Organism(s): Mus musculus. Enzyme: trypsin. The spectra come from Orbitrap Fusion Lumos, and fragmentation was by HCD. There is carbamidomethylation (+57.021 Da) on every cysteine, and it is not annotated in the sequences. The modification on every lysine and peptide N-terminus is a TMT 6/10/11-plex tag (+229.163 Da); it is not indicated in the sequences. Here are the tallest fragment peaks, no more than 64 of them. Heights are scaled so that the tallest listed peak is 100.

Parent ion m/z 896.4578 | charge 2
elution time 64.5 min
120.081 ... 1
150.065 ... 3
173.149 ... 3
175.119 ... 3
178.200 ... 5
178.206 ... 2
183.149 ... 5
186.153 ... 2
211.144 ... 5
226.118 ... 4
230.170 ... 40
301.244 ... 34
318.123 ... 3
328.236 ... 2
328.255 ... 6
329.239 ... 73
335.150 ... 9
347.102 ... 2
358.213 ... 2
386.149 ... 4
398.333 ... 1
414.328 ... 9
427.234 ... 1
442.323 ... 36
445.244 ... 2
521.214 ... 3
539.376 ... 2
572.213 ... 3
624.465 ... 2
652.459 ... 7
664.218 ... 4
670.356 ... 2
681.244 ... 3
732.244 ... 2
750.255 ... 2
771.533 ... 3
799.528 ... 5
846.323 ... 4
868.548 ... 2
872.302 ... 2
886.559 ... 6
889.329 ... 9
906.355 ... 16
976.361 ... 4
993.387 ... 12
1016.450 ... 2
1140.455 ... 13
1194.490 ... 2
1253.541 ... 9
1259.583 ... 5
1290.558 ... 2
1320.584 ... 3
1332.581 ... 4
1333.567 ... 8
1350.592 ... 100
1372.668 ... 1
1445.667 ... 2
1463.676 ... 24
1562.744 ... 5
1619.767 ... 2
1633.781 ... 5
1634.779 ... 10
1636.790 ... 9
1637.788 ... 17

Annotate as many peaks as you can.
y1	175.12
y2	335.15
y4	521.21
y5	681.24
y7	906.36
y8	993.39
y9	1140.46
y10	1253.54
y11	1350.59
y12	1463.68
b1	329.24
b2	442.32
b3	539.38
b4	652.46
b5	799.53
b6	886.56
y2-NH3	318.12
y5-NH3	664.22
y7-NH3	889.33
y8-NH3	976.36
y11-H2O	1332.58
y11-NH3	1333.57
y12-H2O	1445.67
b6-H2O	868.55
a1	301.24
a2	414.33
a4	624.47
a5	771.53
int(IP-CO)	183.15
int(IP)	211.14
int(PQ)	226.12
int(CGE)	347.10
int(PLF)	358.21
int(PQC)	386.15
int(PLFS)	445.24
int(PQCGE)	572.21
int(PLFSPQ)	670.36
int(PQCGEC)	732.24
F immonium	120.08
cleaved tag	230.17

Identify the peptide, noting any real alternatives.
VIPLFSPQCGECR [very high]